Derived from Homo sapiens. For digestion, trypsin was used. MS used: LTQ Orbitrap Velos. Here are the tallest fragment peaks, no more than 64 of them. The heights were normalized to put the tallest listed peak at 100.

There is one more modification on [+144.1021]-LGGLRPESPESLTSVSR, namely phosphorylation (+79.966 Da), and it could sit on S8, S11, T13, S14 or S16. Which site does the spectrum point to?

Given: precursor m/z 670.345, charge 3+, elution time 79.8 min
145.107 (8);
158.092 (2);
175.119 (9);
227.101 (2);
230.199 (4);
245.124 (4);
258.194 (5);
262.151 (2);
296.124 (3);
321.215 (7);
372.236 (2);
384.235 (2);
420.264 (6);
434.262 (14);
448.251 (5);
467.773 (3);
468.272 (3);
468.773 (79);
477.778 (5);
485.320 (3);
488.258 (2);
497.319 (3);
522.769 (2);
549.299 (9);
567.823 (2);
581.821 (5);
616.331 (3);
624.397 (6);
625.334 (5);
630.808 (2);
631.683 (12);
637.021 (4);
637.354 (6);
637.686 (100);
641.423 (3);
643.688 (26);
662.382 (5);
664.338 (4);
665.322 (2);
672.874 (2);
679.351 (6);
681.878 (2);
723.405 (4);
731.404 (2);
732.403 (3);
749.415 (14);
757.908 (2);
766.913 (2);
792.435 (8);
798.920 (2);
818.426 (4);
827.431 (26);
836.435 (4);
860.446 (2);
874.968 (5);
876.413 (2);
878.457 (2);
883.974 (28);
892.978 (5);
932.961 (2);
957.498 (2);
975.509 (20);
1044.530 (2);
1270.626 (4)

The evidence from y7 at 749.415, y8 at 878.457 and y9 at 975.509 fits S8 and not S11. Evidence: y5 at 549.299, y7 at 749.415 and y9 at 975.509. Fits S8. Does not fit T13. Evidence: y5 at 549.299, y7 at 749.415 and y9 at 975.509. Fits S8. Does not fit S14. The modification lies on S8, hence [+144.1021]-LGGLRPES[+79.9663]PESLTSVSR.

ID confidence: high, 99%
Peak identities: whole tag 145.107; y1-NH3 158.092; y1 175.119; PE internal 227.101; a1 230.199; y2-NH3 245.124; b1 258.194; y2 262.151; b5 2+ 321.215; b3 372.236; GGLR internal 384.235; b7 2+ 434.262; y4 448.251; b8-H3PO4 2+ 468.773; b4 485.320; y9 2+ 488.258; y10-H3PO4 2+ 522.769; y5 549.299; b10-H3PO4 2+ 581.821; b5-NH3 624.397; b11-H3PO4 2+ 625.334; b10 2+ 630.808; prec-H3PO4 3+ 637.686; b5 641.423; y6 662.382; prec-H2O 3+ 664.338; b11-H2O 2+ 665.322; b12-H3PO4 2+ 681.878; y7-H2O 731.404; y7 749.415; y15-H3PO4 2+ 798.920; y16-H3PO4 2+ 827.431; y8-H2O 860.446; y16 2+ 876.413; y8 878.457; y9-H2O 957.498; y9 975.509; y10-H3PO4 1044.530; y12-H3PO4 1270.626